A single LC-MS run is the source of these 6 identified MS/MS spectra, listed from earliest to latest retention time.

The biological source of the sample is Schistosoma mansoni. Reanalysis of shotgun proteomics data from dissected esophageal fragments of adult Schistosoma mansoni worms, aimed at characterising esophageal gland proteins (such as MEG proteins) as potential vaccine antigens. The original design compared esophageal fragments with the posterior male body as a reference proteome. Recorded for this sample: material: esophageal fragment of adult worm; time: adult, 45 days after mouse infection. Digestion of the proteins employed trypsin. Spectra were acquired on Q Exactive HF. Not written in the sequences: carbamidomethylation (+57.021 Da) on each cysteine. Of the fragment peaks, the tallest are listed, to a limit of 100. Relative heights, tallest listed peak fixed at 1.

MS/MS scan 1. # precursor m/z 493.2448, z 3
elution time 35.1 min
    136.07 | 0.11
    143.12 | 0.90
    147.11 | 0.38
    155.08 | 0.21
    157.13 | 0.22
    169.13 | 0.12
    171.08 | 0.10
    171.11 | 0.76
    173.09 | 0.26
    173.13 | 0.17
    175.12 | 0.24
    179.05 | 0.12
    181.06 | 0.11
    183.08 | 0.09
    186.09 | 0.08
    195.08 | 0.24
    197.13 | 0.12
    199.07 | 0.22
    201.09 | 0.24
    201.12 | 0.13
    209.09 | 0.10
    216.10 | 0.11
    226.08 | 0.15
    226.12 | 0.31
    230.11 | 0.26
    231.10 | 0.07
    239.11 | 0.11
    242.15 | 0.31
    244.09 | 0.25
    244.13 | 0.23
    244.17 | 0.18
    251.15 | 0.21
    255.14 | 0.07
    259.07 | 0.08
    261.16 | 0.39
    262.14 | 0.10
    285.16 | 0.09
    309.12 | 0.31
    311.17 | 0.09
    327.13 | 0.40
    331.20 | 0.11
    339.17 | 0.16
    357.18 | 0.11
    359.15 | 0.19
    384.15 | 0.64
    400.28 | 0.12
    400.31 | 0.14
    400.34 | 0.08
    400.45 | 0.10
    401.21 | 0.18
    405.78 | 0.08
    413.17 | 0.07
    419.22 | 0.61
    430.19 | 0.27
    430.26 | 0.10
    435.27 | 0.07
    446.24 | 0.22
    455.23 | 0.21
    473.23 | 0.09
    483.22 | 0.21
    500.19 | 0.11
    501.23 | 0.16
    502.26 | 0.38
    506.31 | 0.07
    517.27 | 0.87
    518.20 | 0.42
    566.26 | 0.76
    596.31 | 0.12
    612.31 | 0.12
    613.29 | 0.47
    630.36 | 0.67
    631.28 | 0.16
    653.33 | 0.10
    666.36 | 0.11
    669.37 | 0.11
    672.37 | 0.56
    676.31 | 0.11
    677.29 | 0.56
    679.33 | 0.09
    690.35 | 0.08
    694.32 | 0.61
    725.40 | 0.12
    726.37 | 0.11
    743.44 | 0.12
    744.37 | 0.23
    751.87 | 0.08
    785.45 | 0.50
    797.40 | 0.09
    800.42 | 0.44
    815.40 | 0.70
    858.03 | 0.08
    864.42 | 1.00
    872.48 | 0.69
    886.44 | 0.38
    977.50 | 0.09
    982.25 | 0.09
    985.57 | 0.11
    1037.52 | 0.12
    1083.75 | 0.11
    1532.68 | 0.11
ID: ESQGVIGLQM(+15.99)GTNK, 90%
Calculated monoisotopic mass: 1476.7242 Da
Backbone bonds with an ion: 7 of 13
Peak labels: {"147.11": "y1", "173.09": "y3-NH3 2+", "199.07": "b2-H2O", "244.13": "y2-NH3", "261.16": "y2", "285.16": "internal QGV", "327.13": "b3-H2O", "384.15": "b4-H2O", "401.21": "y4-H2O", "419.22": "y4", "473.23": "a5", "483.22": "b5-H2O", "501.23": "b5", "502.26": "y5-CH4SO", "566.26": "y5", "596.31": "b6-H2O", "653.33": "b7-H2O", "676.31": "y6-H2O", "677.29": "y6-NH3", "694.32": "y6", "800.42": "y8-CH4SO", "864.42": "y8", "977.50": "y9"}
Likely co-fragmented peptide: LSINQVSPK, charge 2, m/z 493.29; its peaks: b2 201.12, y2 244.17, y3 331.20, y4 430.26, y6 672.37, y7 785.45, y8 872.48

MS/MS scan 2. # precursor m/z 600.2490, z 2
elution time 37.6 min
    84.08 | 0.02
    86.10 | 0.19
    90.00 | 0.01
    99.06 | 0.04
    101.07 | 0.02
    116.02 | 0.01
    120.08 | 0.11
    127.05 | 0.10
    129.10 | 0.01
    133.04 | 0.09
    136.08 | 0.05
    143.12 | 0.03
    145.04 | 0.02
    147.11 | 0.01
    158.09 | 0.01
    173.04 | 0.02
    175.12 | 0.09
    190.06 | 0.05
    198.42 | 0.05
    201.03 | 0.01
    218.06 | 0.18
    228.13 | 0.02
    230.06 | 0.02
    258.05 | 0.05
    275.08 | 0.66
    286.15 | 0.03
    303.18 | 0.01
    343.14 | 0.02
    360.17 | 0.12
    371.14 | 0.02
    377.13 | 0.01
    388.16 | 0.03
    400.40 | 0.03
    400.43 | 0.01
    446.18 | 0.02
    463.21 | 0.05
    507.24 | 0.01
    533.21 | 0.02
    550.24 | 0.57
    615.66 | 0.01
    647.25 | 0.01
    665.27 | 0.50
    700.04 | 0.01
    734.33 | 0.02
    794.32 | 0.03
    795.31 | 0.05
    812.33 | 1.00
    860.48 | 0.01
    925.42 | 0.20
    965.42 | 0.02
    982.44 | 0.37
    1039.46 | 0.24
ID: CGGLFDSCQR, 99%
Calculated monoisotopic mass: 1198.4859 Da
Backbone bonds with an ion: 9 of 9
Species: Schistosoma mansoni
Peak labels: {"86.10": "immonium L/I", "101.07": "immonium Q", "120.08": "immonium F", "133.04": "a1", "158.09": "y1-NH3", "175.12": "y1", "190.06": "a2", "218.06": "b2", "228.13": "internal GGL", "275.08": "b3", "286.15": "y2-NH3", "303.18": "y2", "360.17": "a4", "388.16": "b4", "446.18": "y3-NH3", "463.21": "y3", "533.21": "y4-NH3", "550.24": "y4", "647.25": "y5-H2O", "665.27": "y5", "794.32": "y6-H2O", "795.31": "y6-NH3", "812.33": "y6", "925.42": "y7", "965.42": "y8-NH3", "982.44": "y8", "1039.46": "y9"}

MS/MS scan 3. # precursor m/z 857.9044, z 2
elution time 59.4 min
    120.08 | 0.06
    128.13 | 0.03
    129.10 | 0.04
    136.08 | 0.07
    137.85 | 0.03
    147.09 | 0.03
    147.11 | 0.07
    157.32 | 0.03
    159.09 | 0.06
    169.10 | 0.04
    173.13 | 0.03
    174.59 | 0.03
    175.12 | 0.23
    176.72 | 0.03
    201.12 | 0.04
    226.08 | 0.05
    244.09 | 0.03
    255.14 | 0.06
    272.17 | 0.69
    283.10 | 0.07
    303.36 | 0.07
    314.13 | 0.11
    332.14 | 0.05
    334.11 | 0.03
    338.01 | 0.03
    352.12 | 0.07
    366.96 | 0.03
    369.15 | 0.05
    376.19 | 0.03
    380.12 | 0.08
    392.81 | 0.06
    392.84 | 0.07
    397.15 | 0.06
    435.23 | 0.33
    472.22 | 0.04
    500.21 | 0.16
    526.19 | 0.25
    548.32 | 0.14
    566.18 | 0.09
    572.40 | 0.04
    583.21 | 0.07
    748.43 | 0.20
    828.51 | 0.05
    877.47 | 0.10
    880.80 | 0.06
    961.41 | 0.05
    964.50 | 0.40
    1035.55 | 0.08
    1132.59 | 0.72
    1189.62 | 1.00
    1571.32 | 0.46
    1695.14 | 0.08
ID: (-17.03)-QGNNEGPASESLLYPR, 99%
Calculated monoisotopic mass: 1713.7958 Da
Backbone bonds with an ion: 12 of 15
Species: Schistosoma mansoni
Peak labels: {"136.08": "immonium Y", "169.10": "internal PA", "173.13": "internal SL-CO", "175.12": "y1", "201.12": "internal SL", "226.08": "internal NE-H2O", "244.09": "internal NE", "255.14": "y2-NH3", "272.17": "y2", "283.10": "b3", "369.15": "a4", "380.12": "b4-NH3", "397.15": "b4", "435.23": "y3", "526.19": "b5", "548.32": "y4", "566.18": "b6-NH3", "583.21": "b6", "748.43": "y6", "877.47": "y7", "964.50": "y8", "1035.55": "y9", "1132.59": "y10", "1189.62": "y11"}

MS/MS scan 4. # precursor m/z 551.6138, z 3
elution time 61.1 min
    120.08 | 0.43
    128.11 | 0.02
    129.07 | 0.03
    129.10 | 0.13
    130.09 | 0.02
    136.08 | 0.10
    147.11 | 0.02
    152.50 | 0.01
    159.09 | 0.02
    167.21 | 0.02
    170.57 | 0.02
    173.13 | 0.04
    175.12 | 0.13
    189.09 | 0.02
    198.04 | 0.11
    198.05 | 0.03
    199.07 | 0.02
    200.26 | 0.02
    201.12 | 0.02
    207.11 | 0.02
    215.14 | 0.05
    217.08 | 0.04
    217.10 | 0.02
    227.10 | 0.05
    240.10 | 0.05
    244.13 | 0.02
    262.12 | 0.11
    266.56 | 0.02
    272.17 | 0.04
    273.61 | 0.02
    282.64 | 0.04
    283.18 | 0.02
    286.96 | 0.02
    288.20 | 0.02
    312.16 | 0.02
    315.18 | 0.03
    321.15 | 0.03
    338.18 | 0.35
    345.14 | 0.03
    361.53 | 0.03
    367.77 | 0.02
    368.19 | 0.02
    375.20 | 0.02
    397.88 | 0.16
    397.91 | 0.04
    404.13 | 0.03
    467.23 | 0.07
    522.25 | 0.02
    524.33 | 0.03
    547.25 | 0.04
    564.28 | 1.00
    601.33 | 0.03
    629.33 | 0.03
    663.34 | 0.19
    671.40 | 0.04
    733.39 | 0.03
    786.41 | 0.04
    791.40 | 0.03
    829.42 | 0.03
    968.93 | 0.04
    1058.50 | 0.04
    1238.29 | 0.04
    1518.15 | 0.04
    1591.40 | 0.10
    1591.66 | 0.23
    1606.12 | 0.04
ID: FNLTGLSEQVPEYR, 99%
Calculated monoisotopic mass: 1651.8206 Da
Backbone bonds with an ion: 9 of 13
Species: Schistosoma mansoni
Peak labels: {"120.08": "immonium F", "136.08": "immonium Y", "173.13": "internal LS-CO", "175.12": "y1", "189.09": "internal SE-CO", "199.07": "internal SE-H2O", "201.12": "internal LS", "215.14": "internal LT", "217.08": "internal SE", "227.10": "internal PE", "262.12": "b2", "282.64": "y4 2+", "321.15": "y2-NH3", "338.18": "y2", "345.14": "internal SEQ", "375.20": "b3", "467.23": "y3", "547.25": "y4-NH3", "564.28": "y4", "629.33": "b6-NH3", "663.34": "y5", "733.39": "b7", "791.40": "y6"}

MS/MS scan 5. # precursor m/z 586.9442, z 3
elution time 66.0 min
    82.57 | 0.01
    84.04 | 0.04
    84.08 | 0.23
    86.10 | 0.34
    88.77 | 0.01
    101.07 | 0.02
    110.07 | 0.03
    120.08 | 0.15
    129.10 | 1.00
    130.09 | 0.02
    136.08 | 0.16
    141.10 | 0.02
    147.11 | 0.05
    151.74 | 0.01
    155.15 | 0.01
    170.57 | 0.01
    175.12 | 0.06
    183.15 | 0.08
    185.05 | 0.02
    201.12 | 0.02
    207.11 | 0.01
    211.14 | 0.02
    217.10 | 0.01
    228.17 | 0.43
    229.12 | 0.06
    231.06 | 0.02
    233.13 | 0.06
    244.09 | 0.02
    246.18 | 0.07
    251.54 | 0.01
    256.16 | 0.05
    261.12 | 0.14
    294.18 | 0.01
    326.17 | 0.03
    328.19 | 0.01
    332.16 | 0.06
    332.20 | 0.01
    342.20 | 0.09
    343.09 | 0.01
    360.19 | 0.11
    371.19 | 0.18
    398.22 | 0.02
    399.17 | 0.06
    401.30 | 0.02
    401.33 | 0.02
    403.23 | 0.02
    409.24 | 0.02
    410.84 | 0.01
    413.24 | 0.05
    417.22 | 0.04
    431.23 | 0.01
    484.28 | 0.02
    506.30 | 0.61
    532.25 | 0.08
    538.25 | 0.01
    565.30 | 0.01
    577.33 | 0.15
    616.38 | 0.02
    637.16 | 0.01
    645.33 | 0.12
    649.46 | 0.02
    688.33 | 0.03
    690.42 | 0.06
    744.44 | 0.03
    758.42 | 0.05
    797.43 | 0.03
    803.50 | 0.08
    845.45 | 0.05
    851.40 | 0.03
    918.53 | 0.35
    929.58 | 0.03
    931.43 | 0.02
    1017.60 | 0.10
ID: DDLPPIQEYGSSYFK, 90%
Calculated monoisotopic mass: 1757.8148 Da
Backbone bonds with an ion: 5 of 14
Peak labels: {"84.04": "immonium E-H2O", "84.08": "immonium K-NH3", "86.10": "immonium L/I", "101.07": "immonium Q", "120.08": "immonium F", "129.10": "y1-H2O", "130.09": "y1-NH3", "136.08": "immonium Y", "147.11": "y1", "231.06": "b2", "294.18": "y2", "538.25": "b5", "688.33": "y6"}

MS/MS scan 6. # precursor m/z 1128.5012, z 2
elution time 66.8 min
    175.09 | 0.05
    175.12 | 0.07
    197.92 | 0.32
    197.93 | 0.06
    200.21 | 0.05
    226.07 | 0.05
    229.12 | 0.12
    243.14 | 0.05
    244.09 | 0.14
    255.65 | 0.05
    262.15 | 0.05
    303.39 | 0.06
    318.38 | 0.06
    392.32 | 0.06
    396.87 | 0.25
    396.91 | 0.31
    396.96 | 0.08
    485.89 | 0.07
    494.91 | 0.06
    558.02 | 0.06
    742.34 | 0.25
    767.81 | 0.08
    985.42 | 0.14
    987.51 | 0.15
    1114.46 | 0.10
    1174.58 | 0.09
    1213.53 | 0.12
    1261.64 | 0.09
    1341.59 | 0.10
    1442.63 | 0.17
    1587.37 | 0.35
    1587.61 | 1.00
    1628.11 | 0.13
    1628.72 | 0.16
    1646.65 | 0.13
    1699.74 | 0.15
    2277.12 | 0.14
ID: DQIAEAWTQVEQDSYTESR, 99%
Calculated monoisotopic mass: 2254.9978 Da
Backbone bonds with an ion: 11 of 18
Species: Schistosoma mansoni
Peak labels: {"175.12": "y1", "244.09": "b2", "262.15": "y2", "742.34": "y6", "985.42": "y8", "1114.46": "y9", "1213.53": "y10", "1341.59": "y11", "1442.63": "y12", "1628.72": "y13", "1699.74": "y14"}